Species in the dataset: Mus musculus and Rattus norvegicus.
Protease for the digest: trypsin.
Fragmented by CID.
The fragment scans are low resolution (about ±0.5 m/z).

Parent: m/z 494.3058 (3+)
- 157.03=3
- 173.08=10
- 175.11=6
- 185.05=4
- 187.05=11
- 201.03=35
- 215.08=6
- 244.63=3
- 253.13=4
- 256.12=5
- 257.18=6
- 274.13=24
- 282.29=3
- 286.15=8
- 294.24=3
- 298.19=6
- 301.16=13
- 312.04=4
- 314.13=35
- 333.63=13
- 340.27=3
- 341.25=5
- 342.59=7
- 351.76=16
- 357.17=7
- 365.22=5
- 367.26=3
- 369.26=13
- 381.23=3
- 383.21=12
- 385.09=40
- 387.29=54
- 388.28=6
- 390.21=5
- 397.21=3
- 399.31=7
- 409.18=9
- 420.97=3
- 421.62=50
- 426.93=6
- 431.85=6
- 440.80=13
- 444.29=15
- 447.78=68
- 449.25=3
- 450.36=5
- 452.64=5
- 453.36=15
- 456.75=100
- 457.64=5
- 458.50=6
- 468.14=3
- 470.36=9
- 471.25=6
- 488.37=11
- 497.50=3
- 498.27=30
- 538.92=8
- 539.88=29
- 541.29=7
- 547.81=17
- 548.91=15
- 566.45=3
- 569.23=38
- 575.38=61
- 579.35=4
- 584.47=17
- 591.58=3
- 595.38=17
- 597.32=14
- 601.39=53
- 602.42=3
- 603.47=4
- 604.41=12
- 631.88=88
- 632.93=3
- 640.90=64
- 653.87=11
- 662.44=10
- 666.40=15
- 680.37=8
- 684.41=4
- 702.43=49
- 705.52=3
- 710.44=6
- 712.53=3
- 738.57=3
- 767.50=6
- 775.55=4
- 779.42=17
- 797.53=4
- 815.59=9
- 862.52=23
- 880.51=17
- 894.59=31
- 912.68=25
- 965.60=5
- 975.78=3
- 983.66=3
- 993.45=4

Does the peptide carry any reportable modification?
No.

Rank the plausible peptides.
AEIAIAPLTITLVR - 99%

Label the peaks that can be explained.
157.03 y1-H2O, 173.08 a2, 175.11 y1, 201.03 b2, 256.12 y2-H2O, 257.18 y2-NH3, 274.13 y2, 286.15 a3, 301.16 y5 2+, 314.13 b3, 333.63 b7 2+, 351.76 y6 2+, 369.26 y3-H2O, 385.09 b4, 387.29 y3, 388.28 y3 iso1, 390.21 b8 2+, 440.80 b9 2+, 456.75 y8 2+, 470.36 y4-H2O or a5, 498.27 b5, 547.81 b11 2+, 569.23 b6, 584.47 y11 2+, 595.38 b12-H2O 2+, 601.39 y5, 602.42 y5 iso1, 604.41 b12 2+, 640.90 y12 2+, 653.87 b13 2+, 666.40 b7, 684.41 y6-H2O, 702.43 y6, 705.52 y13 2+, 779.42 b8, 815.59 y7, 862.52 b9-H2O, 880.51 b9, 912.68 y8, 983.66 y9

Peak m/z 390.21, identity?
m/z: 390.21 | Ion: b8 2+ | Description: the first 8 residues (AEIAIAPL), charge 2+

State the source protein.
Glutamate receptor 4 (Gria4, Q9Z2W8, Mus musculus), residues 494 to 507; it is shared, with other genes numbering 2.